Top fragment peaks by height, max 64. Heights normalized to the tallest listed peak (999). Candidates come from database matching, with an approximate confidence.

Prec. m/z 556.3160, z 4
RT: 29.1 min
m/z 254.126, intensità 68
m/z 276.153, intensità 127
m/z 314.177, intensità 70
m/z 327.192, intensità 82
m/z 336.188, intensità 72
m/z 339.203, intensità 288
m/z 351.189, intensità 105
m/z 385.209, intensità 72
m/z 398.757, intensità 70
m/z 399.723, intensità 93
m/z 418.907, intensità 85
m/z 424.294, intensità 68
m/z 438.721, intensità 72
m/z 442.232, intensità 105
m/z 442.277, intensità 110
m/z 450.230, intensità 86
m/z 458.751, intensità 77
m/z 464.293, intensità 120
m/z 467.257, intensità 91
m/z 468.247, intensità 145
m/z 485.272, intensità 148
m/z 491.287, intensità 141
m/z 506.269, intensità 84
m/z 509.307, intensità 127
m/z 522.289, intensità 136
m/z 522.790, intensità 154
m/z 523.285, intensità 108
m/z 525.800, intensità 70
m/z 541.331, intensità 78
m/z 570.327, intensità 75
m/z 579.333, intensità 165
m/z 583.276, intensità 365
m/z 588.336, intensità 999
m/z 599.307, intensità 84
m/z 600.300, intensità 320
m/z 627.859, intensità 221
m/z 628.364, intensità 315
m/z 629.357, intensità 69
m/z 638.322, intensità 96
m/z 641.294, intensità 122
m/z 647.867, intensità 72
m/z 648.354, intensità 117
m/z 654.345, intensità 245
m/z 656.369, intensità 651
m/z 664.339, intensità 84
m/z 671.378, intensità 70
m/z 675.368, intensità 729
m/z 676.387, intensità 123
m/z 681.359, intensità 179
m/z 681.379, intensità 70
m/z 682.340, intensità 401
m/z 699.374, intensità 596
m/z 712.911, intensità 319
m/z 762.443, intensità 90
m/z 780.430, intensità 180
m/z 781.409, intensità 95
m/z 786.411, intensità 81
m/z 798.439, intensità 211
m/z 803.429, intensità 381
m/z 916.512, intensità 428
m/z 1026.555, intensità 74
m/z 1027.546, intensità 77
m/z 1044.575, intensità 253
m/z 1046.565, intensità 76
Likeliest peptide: QEKVDVVLGPIQLQSPSKEK
Certainty: firm
Elemental formula: C98H168N26O32 | Mass error: +1.4 ppm | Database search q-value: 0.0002 | Measured neutral mass: 2221.235 Da | Stretches of unproven order: Q1-V4, S17-K18, E19-K20
Peak assignments:
276.153 → y2
491.287 → y4
588.336 → y5
675.368 → y6
803.429 → y7
916.512 → y8
1044.575 → y9
522.790 → y9^2+
579.333 → y10^2+
627.859 → y11^2+
418.907 → y11^3+
656.369 → y12^2+
712.911 → y13^2+
762.443 → y14^2+
485.272 → b4
600.300 → b5
699.374 → b6
798.439 → b7
399.723 → b7^2+
570.327 → y5-H2O
786.411 → y7-NH3
1026.555 → y9-H2O
1027.546 → y9-NH3
467.257 → b4-H2O
468.247 → b4-NH3
583.276 → b5-NH3
681.359 → b6-H2O
682.340 → b6-NH3
780.430 → b7-H2O
781.409 → b7-NH3
671.378 → a6
339.203 → int(PIQ)
442.232 → int(PSKE)
628.364 → y11^2+ isotope

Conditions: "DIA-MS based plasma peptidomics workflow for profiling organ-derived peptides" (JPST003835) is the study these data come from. The sample derives from Mus musculus. Sample conditions: material: pancreas; extract: endogenous peptide extract. Measurement was carried out with no protease digestion. Instrument = timsTOF HT.